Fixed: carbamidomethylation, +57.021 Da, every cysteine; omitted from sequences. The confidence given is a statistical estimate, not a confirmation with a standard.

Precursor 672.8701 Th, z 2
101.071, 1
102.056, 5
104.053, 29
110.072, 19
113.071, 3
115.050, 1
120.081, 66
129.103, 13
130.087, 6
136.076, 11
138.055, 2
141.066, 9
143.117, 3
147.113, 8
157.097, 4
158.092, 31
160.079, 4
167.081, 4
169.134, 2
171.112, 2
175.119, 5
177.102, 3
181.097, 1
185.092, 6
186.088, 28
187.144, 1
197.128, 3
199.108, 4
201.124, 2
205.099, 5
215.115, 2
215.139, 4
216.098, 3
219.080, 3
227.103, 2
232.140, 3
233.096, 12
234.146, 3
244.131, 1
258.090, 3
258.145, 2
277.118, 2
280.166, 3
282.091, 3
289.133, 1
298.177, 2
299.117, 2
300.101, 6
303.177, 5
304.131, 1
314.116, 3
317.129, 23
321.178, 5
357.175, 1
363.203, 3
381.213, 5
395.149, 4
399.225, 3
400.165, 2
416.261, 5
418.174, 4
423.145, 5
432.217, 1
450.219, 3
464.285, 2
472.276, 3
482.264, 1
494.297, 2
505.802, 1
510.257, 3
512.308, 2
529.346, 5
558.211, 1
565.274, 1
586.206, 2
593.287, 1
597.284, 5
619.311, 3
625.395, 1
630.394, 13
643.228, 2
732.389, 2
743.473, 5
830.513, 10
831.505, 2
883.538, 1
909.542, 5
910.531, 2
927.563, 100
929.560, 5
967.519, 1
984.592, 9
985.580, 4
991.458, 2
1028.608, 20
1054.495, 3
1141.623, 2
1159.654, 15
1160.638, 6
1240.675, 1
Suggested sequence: NAMTPSLTLLAGR [99%]
PTMs: none | Elemental formula: C57H101N17O18S | Monoisotopic mass: 1343.7231 Da | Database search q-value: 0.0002 | Precursor neutral mass: 1343.726 Da | Order taken from the database: N1-A2
Ion assignments: 175.119 [y1], 232.140 [y2], 303.177 [y3], 416.261 [y4], 529.346 [y5], 630.394 [y6], 743.473 [y7], 830.513 [y8], 927.563 [y9], 464.285 [y9^2], 1028.608 [y10], 1159.654 [y11], 186.088 [b2], 317.129 [b3], 418.174 [b4], 215.115 [y2-17], 909.542 [y9-18], 910.531 [y9-17], 505.802 [y10-18^2], 299.117 [b3-18], 300.101 [b3-17], 400.165 [b4-18], 158.092 [a2], 289.133 [a3], 157.097 [internal PS-28], 167.081 [internal PS-18], 171.112 [internal TP-28], 181.097 [internal TP-18], 185.092 [internal PS], 187.144 [internal LT-28], 197.128 [internal LT-18], 199.108 [internal TP], 201.124 [internal SL], 205.099 [internal MT-28], 215.139 [internal LT], 233.096 [internal MT], 280.166 [internal PSL-18], 298.177 [internal PSL], 304.131 [internal AMT], 399.225 [internal TPSL], 512.308 [internal PSLTL], 625.395 [internal PSLTLL], 104.053 [imm. M]

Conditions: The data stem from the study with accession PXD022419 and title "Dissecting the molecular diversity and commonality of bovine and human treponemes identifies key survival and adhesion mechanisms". Experimental condition: organism: Treponema pedis; material: cell pellet. Cleavage enzyme: trypsin. Acquisition instrument: Q Exactive.